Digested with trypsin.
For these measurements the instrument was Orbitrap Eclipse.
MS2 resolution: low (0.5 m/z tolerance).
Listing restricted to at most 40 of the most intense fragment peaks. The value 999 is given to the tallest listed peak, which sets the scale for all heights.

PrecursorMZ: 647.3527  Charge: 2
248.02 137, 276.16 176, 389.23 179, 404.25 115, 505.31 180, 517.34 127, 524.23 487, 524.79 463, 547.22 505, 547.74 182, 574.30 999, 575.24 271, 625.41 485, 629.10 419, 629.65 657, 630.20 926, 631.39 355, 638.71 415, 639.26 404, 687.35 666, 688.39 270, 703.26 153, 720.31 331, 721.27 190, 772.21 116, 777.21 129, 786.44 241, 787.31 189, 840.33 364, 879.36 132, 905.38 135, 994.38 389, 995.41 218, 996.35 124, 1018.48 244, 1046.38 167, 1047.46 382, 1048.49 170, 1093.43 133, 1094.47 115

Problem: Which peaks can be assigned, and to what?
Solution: 276.16 -> y2 +TR | 389.23 -> y3 +I | 517.34 -> y4 +Q | 574.30 -> y5 +G | 687.35 -> y6 +L | 786.44 -> y7 +V | 1047.46 -> y9 +NM(ox) | 524.23 -> y9 2+ | 720.31 -> b6 | 777.21 -> b7 +G | 905.38 -> b8 +Q | 1018.48 -> b9 +I | 703.26 -> b6-NH3 | 638.71 -> p-H2O 2+ | 639.26 -> p-NH3 2+ | 575.24 -> y5 M+1 | 688.39 -> y6 M+1 | 721.27 -> b6 M+1 | 1048.49 -> y9 M+1

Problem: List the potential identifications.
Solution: FVNM(ox)VLGQITR
P(correct): 99%

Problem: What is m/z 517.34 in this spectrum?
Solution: The m/z 517.34 peak is y4, meaning the last 4 residues (QITR), charge 1+.